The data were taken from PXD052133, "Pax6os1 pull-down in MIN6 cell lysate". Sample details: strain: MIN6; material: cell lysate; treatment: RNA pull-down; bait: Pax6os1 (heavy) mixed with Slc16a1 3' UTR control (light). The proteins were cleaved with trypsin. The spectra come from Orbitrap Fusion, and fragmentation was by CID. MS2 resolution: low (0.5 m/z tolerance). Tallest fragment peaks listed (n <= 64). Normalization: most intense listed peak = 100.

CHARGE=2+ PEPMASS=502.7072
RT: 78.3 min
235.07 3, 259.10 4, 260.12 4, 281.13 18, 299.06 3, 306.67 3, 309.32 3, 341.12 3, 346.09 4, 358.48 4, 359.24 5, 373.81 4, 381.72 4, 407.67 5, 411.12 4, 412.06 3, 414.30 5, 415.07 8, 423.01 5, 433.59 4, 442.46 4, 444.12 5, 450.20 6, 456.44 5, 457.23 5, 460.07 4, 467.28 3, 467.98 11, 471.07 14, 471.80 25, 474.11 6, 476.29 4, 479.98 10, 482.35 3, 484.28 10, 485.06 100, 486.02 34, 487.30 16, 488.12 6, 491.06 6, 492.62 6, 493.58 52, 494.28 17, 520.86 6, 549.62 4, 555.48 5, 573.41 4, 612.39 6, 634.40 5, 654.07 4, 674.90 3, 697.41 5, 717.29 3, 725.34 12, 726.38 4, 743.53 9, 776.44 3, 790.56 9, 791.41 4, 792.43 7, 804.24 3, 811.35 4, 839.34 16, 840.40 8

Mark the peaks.
494.28 [y(4)]; 725.34 [b(6)]; 839.34 [b(7) +N]; 476.29 [y(4)-H2O]; 493.58 [precursor-H2O(2+)]; 726.38 [b(6) isotope]

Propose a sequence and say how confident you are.
1) M[+15.9949]M[+15.9949]SETLNF [0.95]

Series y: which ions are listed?
y4.

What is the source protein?
Carboxypeptidase E (Cpe, Q00493), residues 469 to 476.